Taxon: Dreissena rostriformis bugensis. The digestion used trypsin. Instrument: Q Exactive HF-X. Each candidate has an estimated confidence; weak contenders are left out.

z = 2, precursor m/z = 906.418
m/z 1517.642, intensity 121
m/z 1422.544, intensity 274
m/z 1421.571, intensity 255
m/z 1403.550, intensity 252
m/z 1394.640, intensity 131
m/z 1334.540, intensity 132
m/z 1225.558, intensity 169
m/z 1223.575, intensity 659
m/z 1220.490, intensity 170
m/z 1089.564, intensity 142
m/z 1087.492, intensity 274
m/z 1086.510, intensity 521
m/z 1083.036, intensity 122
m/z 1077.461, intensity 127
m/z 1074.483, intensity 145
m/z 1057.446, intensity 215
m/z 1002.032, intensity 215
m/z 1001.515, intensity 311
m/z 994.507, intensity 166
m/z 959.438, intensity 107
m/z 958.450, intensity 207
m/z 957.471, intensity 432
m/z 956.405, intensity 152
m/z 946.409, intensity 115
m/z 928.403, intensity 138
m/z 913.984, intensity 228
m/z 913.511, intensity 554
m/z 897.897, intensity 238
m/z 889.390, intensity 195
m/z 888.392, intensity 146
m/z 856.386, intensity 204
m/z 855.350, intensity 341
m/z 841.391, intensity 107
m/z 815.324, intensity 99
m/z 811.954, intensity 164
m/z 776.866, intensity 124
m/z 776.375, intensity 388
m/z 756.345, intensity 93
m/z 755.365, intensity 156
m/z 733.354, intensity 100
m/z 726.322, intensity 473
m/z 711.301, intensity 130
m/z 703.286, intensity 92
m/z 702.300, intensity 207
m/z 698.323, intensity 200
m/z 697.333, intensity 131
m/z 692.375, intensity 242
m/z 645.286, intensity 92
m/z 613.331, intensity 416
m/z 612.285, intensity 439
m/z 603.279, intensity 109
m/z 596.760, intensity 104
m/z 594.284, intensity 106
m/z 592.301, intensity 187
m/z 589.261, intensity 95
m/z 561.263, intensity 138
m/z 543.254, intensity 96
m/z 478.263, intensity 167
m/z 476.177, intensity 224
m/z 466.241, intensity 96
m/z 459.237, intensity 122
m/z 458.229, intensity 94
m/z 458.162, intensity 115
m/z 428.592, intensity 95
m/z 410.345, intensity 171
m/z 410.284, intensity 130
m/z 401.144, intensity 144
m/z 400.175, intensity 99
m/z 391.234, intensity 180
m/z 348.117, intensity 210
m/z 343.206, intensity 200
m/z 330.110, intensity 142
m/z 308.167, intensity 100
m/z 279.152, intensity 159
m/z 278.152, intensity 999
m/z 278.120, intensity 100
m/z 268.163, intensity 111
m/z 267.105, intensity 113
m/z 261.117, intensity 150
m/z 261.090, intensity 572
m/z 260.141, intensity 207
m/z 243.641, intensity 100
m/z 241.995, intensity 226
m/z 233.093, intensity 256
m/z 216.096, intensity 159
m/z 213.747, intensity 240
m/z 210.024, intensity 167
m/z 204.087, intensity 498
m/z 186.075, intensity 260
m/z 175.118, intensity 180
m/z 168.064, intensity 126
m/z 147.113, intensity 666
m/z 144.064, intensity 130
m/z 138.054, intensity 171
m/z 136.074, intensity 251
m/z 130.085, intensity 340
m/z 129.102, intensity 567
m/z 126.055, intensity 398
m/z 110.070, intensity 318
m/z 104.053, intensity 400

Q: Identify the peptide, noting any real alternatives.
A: MESAGIHETTYNSIMK
Conf.: 0.99

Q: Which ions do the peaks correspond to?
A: 278.152 (y2); 147.113 (y1); 1223.575 (y10); 261.090 (b2); 129.102 (y1-H2O); 1086.510 (y9); 726.322 (b7); 612.285 (y10²⁺); 957.471 (y8); 104.053 (immonium M); 776.375 (y14²⁺); 855.350 (b8); 130.085 (y1-NH3); 110.070 (immonium H); 233.093 (a2); 1421.571 (b13); 136.074 (immonium Y); 897.897 (prec-NH3²⁺); 476.177 (b5); 1057.446 (b10); 348.117 (b3); 260.141 (y2-H2O); 702.300 (b13-H2O²⁺); 698.323 (a7); 592.301 (y5); 391.234 (y3); 478.263 (y4); 216.096 (int(SAG)); 755.365 (y6); 956.405 (b9); 401.144 (b4-H2O); 330.110 (b3-H2O); 561.263 (a6); 1334.540 (b12); 697.333 (y12²⁺); 711.301 (b13²⁺); 1517.642 (b14-NH3); 458.162 (b5-H2O); 267.105 (int(HE)); 603.279 (y10-H2O²⁺); 308.167 (int(GIH)); 589.261 (b6)

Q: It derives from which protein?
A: Actin (DPMN_146333, A0A9D4F5N1, Dreissena polymorpha), residues 357 to 372 (other genes whose proteins hold it: 5).

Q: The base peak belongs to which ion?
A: The peak at m/z 278.152 belongs to y2, i.e. the last 2 residues (MK), charge 1+.

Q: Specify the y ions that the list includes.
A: y1, y2, y3, y4, y5, y6, y8, y9, y10, y12 and y14.

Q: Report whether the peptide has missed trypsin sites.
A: Zero.